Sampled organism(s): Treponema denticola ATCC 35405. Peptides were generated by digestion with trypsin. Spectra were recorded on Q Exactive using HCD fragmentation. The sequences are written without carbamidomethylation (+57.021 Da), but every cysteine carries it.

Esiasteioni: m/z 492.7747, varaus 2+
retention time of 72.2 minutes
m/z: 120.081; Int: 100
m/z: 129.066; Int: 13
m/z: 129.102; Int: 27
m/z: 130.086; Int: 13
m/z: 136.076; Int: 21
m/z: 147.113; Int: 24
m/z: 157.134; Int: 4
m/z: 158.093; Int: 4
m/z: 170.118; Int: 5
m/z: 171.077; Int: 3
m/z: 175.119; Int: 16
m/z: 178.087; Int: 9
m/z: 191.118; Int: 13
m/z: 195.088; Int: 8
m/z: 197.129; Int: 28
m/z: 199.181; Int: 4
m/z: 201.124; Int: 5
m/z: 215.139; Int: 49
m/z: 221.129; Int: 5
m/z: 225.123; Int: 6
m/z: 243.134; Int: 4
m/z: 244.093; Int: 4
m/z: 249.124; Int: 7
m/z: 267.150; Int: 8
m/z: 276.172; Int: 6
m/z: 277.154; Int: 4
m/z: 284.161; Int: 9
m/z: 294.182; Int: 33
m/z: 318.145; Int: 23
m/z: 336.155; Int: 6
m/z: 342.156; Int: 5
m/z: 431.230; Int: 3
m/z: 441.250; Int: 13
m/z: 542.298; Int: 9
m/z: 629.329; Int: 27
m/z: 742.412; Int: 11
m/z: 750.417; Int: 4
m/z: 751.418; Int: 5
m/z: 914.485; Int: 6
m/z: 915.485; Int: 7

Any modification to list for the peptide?
No.

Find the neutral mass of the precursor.
Evaluating 2 × (m/z − 1.00728) gives 983.535 Da.

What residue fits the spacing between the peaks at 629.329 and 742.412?
Gap 113.083: leucine or isoleucine (L/I), residue mass 113.084.

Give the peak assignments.
147.113 y1+ | 294.182 y2+ | 441.250 y3+ | 542.298 y4+ | 629.329 y5+ | 742.412 y6+ | 243.134 b2+ | 129.102 y1-H2O+ | 130.086 y1-NH3+ | 276.172 y2-H2O+ | 277.154 y2-NH3+ | 225.123 b2-H2O+ | 215.139 a2+ | 201.124 int IS | 221.129 int TF-CO | 249.124 int TF | 318.145 int STF-H2O | 336.155 int STF | 120.081 imm(F)

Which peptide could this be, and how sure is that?
1) EIISTFFK (confidence 0.99)